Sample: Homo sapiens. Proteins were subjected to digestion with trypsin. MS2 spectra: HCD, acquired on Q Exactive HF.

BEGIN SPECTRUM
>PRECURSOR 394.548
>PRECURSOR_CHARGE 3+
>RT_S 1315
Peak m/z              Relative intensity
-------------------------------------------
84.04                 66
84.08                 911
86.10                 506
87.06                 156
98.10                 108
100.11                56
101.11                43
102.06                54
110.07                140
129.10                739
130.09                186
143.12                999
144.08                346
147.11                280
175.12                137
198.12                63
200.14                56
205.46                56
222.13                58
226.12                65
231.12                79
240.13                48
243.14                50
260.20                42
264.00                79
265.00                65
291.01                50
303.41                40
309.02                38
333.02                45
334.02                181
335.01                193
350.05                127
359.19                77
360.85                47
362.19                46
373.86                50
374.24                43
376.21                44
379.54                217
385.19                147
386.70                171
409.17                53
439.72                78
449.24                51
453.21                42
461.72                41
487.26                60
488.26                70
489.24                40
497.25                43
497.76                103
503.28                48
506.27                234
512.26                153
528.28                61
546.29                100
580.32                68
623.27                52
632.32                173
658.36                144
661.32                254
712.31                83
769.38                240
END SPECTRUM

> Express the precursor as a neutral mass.
First m/z − 1.00728, then × 3: 1180.622 Da.

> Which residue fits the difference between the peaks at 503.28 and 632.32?
The residue mass of glutamate (E) is 129.04, which matches the gap of 129.04.

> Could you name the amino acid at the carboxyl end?
That is lysine (K).

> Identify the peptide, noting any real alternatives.
[Carbamidomethyl]-LNKHEENLK
P(correct): 0.85
Also possible: something unlisted [0.15]

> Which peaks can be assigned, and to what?
y1: 147.11
y2: 260.20
y3: 374.24
y4: 503.28
y5: 632.32
y6: 769.38
y6^2: 385.19
y7^2: 449.24
y8^2: 506.27
b7^2: 461.72
y1-18: 129.10
y1-17: 130.09
y8-18^2: 497.25
y8-17^2: 497.76
b3-18^2: 198.12
b7-17^2: 453.21
a1: 143.12
imm(E-18): 84.04
imm(K-17): 84.08
imm(L/I): 86.10
imm(N): 87.06
imm(K): 101.11
imm(E): 102.06
imm(H): 110.07

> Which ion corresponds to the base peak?
It is a1 at m/z 143.12: the first residue (L), charge 1+, minus CO.

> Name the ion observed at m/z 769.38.
The peak at m/z 769.38 is assigned to y6, which represents the last 6 residues (HEENLK), charge 1+.

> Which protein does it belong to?
Large ribosomal subunit protein uL29 (RPL35, P42766), residues 95 to 103.

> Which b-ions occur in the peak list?
b7.